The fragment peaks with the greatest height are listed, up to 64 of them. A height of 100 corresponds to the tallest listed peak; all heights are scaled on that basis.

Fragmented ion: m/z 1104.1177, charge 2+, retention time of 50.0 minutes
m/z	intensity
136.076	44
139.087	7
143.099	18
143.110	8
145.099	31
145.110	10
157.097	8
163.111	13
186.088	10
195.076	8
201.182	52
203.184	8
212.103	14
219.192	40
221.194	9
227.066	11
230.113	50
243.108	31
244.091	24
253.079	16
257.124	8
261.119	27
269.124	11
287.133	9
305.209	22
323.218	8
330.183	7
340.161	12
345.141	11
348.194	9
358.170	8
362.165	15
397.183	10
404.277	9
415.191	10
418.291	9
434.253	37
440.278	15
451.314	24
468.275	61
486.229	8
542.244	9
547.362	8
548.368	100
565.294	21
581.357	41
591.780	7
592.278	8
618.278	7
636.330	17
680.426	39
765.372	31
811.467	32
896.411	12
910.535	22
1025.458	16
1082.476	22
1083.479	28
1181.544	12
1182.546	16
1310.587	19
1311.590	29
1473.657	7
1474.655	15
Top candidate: [iTRAQ8plex]-YIVMVTYGGEEIPK[iTRAQ8plex] (near certain)
Calculated mass: 2206.2169 Da
Mass error: +1.8 ppm
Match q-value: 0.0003
Protein match: Putative filamin-A isoform X3 (C7M84_021887, A0A423U897)
Species: Penaeus vannamei
Measured neutral mass: 2206.221 Da
Order not shown by the fragments: T6-I12
Labelled peaks: y1 at 451.314; y2 at 548.368; b1 at 468.275; b2 at 581.357; b3 at 680.426; b4 at 811.467; b5 at 910.535; a1 at 440.278; internal GGE at 244.091; internal VMV at 330.183; imm Y at 136.076; whole tag at 305.209

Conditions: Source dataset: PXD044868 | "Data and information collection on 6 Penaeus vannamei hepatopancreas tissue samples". Biological source: Penaeus vannamei. Experimental condition: material: hepatopancreas; treatment: white spot syndrome virus infection; time: 12 h post infection. Cleavage enzyme: trypsin. Spectrometer: Q Exactive HF.